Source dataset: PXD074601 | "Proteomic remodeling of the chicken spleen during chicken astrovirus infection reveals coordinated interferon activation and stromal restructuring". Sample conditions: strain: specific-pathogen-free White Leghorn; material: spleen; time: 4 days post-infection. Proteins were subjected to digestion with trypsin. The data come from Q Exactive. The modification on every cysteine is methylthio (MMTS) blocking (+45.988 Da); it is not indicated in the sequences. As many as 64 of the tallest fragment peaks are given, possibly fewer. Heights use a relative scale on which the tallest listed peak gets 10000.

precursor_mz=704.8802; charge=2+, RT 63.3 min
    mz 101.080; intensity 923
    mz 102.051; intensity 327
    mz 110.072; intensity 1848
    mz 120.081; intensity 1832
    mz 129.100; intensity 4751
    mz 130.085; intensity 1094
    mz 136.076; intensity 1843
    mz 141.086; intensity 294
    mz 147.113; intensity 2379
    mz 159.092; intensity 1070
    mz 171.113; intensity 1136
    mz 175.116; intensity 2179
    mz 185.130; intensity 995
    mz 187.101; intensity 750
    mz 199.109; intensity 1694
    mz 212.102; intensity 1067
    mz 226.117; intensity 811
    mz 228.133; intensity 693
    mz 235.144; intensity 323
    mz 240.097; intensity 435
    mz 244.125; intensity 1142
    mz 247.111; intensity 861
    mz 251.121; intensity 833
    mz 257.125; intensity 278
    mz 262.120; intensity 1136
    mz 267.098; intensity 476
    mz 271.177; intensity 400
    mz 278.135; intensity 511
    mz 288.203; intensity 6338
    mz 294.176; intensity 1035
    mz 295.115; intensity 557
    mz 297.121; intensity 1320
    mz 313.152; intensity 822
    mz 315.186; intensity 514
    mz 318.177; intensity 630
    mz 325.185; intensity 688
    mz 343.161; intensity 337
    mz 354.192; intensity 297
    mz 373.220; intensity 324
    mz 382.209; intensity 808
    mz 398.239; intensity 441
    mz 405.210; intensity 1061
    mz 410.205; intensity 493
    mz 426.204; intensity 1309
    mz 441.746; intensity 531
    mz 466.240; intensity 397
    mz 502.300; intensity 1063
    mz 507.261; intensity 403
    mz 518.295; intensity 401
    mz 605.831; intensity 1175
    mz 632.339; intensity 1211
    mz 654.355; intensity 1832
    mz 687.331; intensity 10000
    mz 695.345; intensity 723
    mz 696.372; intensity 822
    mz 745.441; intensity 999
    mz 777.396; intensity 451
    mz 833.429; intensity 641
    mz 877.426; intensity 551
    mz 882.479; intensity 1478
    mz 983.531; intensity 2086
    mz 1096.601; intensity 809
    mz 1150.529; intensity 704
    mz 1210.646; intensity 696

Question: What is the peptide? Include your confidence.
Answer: TPNLTHLNLSGNK
Confidence: high, 99%
Alternatives: -

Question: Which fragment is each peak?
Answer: immonium H at 110.072; y1-NH3 at 130.085; y1 at 147.113; a2 at 171.113; b2 at 199.109; y2-NH3 at 244.125; b3 at 313.152; y3 at 318.177; int PNL at 325.185; y7++ at 373.220; y4 at 405.210; y8++ at 441.746; int NLTH at 466.240; y5 at 518.295; y11++ at 605.831; y6 at 632.339; y12++ at 654.355; p-NH3++ at 696.372; y8 at 882.479; y9 at 983.531; y10 at 1096.601; y11 at 1210.646

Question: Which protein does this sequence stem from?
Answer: Acidic leucine-rich nuclear phosphoprotein 32 family member B (ANP32B, Q5ZMN0), residues 87 to 99; number of other genes with the same peptide: 1.

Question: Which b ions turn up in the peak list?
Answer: b2 and b3.

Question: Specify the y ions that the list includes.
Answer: y1, y3, y4, y5, y6, y7, y8, y9, y10, y11 and y12.

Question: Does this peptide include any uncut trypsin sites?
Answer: It has none.